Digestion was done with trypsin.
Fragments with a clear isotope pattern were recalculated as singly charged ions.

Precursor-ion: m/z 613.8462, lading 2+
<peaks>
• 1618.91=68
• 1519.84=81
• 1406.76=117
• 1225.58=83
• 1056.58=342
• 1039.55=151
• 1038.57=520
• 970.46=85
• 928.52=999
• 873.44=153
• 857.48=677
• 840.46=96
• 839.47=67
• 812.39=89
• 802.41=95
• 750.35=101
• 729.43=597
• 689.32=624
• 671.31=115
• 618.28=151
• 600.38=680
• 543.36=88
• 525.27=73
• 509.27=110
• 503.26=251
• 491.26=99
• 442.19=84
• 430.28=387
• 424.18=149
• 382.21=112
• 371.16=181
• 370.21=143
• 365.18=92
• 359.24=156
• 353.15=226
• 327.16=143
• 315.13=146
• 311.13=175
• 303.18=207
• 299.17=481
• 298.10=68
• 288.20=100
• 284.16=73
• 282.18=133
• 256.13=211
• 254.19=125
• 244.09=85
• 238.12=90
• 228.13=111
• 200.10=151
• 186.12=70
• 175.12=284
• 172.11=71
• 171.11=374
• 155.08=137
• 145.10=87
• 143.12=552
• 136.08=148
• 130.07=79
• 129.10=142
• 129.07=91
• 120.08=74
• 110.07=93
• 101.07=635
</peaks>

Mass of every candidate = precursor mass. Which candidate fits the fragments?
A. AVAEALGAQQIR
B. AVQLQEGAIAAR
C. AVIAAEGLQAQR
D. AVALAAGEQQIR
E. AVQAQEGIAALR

E
Matched ions (b and y): 4 for A, 6 for B, 4 for C, 4 for D and 13 for E.

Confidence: very strong
Fragment matches:
175.12 y1
288.20 y2
359.24 y3
430.28 y4
543.36 y5
600.38 y6
729.43 y7
857.48 y8
928.52 y9
1056.58 y10
171.11 b2
299.17 b3
370.21 b4
839.47 y8-H2O
840.46 y8-NH3
1038.57 y10-H2O
1039.55 y10-NH3
143.12 a2
172.11 internal QA-CO
200.10 internal QA
228.13 internal VQ
315.13 internal QEG
101.07 immonium Q